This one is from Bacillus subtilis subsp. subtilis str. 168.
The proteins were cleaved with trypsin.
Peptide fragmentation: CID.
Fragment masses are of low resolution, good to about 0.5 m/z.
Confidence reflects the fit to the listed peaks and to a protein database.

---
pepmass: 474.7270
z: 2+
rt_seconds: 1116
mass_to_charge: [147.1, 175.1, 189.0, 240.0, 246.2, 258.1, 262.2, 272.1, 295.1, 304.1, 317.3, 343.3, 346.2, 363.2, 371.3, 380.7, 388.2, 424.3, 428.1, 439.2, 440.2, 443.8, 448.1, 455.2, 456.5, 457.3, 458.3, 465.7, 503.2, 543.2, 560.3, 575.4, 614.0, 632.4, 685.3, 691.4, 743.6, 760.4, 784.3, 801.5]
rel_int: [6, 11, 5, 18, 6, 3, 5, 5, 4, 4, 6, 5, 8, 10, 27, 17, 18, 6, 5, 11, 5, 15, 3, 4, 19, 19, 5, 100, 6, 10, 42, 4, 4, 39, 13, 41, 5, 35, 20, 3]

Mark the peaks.
147.1,y1 +K
246.2,y2 +V
317.3,y3 +A
388.2,y4 +A
503.2,y5 +D
560.3,y6 +G
691.4,y7 +M
346.2,y7++
258.1,b2 +EQ
632.4,b6
801.5,y8-H2O
240.0,b2-H2O
428.1,b4-H2O
543.2,b5-H2O
685.3,b7-H2O
784.3,b8-H2O
371.3,y4-NH3 or b3-H2O
465.7,prec-H2O++

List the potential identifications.
EQMGDAAVK 99%